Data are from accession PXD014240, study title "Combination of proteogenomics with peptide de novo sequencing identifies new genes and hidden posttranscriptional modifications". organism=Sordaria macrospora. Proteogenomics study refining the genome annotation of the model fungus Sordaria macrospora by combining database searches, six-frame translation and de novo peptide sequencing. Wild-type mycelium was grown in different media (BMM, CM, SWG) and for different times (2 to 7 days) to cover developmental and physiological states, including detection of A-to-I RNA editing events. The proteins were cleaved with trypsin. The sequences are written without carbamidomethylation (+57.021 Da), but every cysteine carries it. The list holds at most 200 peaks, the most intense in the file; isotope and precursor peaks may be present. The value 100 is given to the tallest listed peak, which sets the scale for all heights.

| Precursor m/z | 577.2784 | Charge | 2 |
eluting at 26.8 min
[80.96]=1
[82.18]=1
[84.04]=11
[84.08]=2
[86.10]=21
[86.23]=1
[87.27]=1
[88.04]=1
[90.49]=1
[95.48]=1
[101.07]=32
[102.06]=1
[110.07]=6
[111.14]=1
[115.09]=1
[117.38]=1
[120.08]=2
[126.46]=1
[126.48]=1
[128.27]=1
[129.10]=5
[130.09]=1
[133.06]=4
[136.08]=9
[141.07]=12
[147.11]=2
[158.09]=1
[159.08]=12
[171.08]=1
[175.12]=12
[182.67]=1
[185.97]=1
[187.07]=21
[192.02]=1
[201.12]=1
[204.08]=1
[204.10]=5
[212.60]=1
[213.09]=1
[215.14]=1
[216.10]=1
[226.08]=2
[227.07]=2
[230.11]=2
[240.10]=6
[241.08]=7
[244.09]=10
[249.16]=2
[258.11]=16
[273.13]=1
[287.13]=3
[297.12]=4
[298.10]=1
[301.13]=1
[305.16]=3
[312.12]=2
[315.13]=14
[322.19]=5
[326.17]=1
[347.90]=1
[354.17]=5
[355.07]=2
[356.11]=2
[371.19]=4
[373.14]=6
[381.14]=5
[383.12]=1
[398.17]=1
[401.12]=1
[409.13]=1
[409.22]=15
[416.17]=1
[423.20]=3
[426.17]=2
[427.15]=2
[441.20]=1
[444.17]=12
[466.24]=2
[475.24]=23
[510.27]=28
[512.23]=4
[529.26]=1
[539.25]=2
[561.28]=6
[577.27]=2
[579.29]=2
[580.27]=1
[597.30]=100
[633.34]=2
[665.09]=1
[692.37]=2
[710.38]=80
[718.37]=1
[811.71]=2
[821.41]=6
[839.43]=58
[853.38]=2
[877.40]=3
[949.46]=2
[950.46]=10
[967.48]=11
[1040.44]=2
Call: ADQELSTSFR
Posterior probability: 0.99
Chemical formula: C48H76N14O19
Share of listed intensity explained: 80%
Cleavages seen: 8 of 9
From protein: Glycolipid transfer protein domain-containing protein (SMACR_01205, A0A8S8ZVZ2)
Location: 125-134
Taxon: Sordaria macrospora
Residues the ladder does not order: A1-D2
Fragment ions: 175.12 is y1; 322.19 is y2; 409.22 is y3; 510.27 is y4; 597.30 is y5; 710.38 is y6; 839.43 is y7; 967.48 is y8; 187.07 is b2; 315.13 is b3; 444.17 is b4; 158.09 is y1-17; 305.16 is y2-17; 579.29 is y5-18; 580.27 is y5-17; 692.37 is y6-18; 821.41 is y7-18; 950.46 is y8-17; 475.24 is y8-18^2; 297.12 is b3-18; 298.10 is b3-17; 426.17 is b4-18; 427.15 is b4-17; 539.25 is b5-18; 159.08 is a2; 287.13 is a3; 201.12 is int(LS); 216.10 is int(DQ-28); 230.11 is int(QE-28); 240.10 is int(QE-18); 244.09 is int(DQ); 258.11 is int(QE); 371.19 is int(QEL); 373.14 is int(DQE); 84.04 is imm(E-18); 86.10 is imm(L/I); 88.04 is imm(D); 101.07 is imm(Q); 102.06 is imm(E); 120.08 is imm(F)